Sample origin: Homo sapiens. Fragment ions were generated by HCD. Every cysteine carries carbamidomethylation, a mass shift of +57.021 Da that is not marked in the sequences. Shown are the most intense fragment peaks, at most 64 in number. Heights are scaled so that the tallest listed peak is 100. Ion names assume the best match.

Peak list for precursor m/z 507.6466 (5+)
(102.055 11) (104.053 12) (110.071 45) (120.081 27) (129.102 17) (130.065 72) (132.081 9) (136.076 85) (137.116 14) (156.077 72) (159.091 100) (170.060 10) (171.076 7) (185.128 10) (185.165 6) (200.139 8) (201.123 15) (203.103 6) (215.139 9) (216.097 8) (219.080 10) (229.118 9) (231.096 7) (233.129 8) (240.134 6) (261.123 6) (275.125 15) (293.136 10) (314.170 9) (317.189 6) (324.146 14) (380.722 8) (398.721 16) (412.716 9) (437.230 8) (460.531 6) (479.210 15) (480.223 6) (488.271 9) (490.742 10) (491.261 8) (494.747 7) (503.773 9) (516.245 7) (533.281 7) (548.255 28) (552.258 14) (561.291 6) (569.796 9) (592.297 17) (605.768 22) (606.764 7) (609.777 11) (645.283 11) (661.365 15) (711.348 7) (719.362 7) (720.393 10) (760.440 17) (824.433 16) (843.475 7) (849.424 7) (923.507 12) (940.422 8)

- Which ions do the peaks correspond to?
    156.077 y1 +H
  293.136 y2 +H
  479.210 y3 +W
  592.297 y4 +I
  720.393 y5 +K
  490.742 y7^2 +ME
  548.255 y8^2 +D
  605.768 y9^2 +D
  261.123 b2 +YP
  923.507 b8
  569.796 b10^2 +TN
  275.125 y2-H2O
  503.773 b9-H2O^2
  561.291 b10-NH3^2
  711.348 b12-H2O^2
  233.129 a2
  215.139 internal-IT
  216.097 internal-TN
  324.146 internal-WH
  437.230 internal-IWH
  102.055 imm E
  104.053 imm M
  110.071 imm H
  136.076 imm Y
  159.091 imm W

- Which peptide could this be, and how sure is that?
  YPIEHGIITNWDDMEKIWHH
Est. probability: 99%

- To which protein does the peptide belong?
  Actin, alpha skeletal muscle (ACTA1, P68133), residues 71 to 90; number of other genes with the same peptide: 3.

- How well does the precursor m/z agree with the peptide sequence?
  Error +4.6 ppm vs. calculated m/z 507.6442.

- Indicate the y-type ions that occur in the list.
  y1, y2, y3, y4, y5, y7, y8 and y9.

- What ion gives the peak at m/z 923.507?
  At m/z 923.507: b8, corresponding to the first 8 residues (YPIEHGII), charge 1+.